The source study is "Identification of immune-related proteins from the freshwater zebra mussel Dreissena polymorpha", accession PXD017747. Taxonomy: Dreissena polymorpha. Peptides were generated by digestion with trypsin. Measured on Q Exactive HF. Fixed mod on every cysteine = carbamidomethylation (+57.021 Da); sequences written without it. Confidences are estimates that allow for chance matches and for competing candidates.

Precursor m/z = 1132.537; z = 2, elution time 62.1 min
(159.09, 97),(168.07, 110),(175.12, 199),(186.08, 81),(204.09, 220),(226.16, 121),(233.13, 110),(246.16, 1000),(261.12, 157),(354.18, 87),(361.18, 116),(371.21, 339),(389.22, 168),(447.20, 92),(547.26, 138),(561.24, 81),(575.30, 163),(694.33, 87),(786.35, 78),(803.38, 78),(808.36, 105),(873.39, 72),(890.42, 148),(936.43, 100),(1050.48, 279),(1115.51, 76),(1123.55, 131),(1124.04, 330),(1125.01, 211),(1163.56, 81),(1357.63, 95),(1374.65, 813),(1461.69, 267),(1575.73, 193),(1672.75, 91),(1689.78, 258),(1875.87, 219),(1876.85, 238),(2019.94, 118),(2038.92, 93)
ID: KPYWNNSPNINQNFWDAR (99%)
Modified residues: none | Chemical formula: C103H142N30O29 | Bonds covered: 15 of 17 | Source protein: GH16 domain-containing protein (DPMN_188878, A0A9D4DRI8) | Protein positions: 432-449 | Taxon: Dreissena polymorpha | Neutral mass: 2263.059 Da
Explained peaks: 175.12 is y1 | 246.16 is y2 | 361.18 is y3 | 547.26 is y4 | 694.33 is y5 | 808.36 is y6 | 936.43 is y7 | 1050.48 is y8 | 1163.56 is y9 | 1374.65 is y11 | 1461.69 is y12 | 1575.73 is y13 | 1689.78 is y14 | 1875.87 is y15 | 2038.92 is y16 | 226.16 is b2 | 389.22 is b3 | 575.30 is b4 | 803.38 is b6 | 890.42 is b7 | 1357.63 is y11-NH3 | 1672.75 is y14-NH3 | 371.21 is b3-H2O | 786.35 is b6-NH3 | 873.39 is b7-NH3 | 1124.04 is p-NH3²⁺ | 233.13 is internal PY-CO | 261.12 is internal PY | 447.20 is internal PYW | 561.24 is internal PYWN | 159.09 is imm. W